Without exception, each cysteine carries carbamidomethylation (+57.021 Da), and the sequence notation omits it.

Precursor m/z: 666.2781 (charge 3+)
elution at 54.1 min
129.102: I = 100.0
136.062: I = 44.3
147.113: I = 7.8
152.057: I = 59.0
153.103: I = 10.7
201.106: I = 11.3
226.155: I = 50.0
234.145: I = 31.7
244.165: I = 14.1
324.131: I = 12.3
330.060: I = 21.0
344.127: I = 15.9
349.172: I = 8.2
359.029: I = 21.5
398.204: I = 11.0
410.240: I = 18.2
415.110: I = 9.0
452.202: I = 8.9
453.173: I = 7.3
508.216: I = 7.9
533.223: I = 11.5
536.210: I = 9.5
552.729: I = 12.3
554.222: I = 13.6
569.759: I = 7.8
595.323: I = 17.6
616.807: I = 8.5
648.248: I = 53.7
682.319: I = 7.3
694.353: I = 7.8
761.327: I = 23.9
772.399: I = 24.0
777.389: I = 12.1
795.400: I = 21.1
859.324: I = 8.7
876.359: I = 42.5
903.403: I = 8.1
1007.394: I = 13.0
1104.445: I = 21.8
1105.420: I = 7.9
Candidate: LKEGHETPMDIDS(ph)DDSK
Certainty: very high
Modifications: phosphorylation on S13; Molecular formula: C78H126N21O36PS; Mass error: -0.4 ppm; Share of listed intensity explained: 55%; Bond coverage: 6 of 16; Protein: E3 ubiquitin-protein ligase DTX3L (DTX3L, Q8TDB6); Residues: 520-536; Taxon: Homo sapiens; Neutral mass: 1995.812 Da
Explained peaks: y1-H2O+ (129.10), y1+ (147.11), y2+ (234.15), internal EGH (324.13), internal PMD (344.13), y3+ (349.17), b7++ (398.20), b4-H2O+ (410.24), internal EGHE (453.17), y5-H3PO4+ (533.22), y10-H3PO4++ (552.73), b10++ (569.76), y6-H3PO4+ (648.25), b6+ (694.35), y7-H3PO4+ (761.33), b7-H2O+ (777.39), b7+ (795.40), y8-H3PO4+ (876.36), y9-H3PO4+ (1007.39), y10-H3PO4+ (1104.45)

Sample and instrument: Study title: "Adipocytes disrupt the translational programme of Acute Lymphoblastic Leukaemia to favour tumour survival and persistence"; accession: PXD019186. Sample: Homo sapiens. Sample details: strain: Nalm-6; material: leukaemia cells isolated from co-culture; health: acute lymphoblastic leukaemia; medium: RPMI 1640 with 10% FBS; extract: phosphopeptides (TiO2 enrichment). Protein digestion was performed with trypsin. Mass spectrometer: Q Exactive. Fragmentation method: HCD.